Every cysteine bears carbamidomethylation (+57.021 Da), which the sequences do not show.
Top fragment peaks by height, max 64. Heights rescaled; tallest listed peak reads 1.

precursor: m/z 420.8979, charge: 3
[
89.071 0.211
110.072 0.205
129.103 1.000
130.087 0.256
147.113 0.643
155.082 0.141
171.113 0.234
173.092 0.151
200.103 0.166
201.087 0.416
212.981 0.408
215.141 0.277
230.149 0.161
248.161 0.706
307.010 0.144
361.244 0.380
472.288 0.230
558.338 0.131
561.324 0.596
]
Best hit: AQKDASVAELTK, 0.90
Modified residues: none | Formula: C53H93N15O20 | Calculated monoisotopic mass: 1259.6721 Da | Intensity explained: 77% | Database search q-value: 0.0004
Ions assigned:
m/z 129.103: y(1)-H2O
m/z 130.087: y(1)-NH3
m/z 147.113: y(1)
m/z 171.113: internal-VA
m/z 173.092: internal-AE-CO
m/z 200.103: b(2)
m/z 201.087: internal-AE
m/z 215.141: internal-LT
m/z 230.149: y(2)-H2O
m/z 248.161: y(2)
m/z 361.244: y(3)
m/z 561.324: y(5)

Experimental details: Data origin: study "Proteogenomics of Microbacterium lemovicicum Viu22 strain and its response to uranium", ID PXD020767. Sample from Microbacterium sp. LEw-1055. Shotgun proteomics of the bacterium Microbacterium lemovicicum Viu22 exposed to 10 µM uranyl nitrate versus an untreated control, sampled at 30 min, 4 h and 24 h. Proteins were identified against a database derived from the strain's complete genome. Sample details: strain: Viu22. Digestion of the proteins employed trypsin. Spectrometer: Q Exactive HF.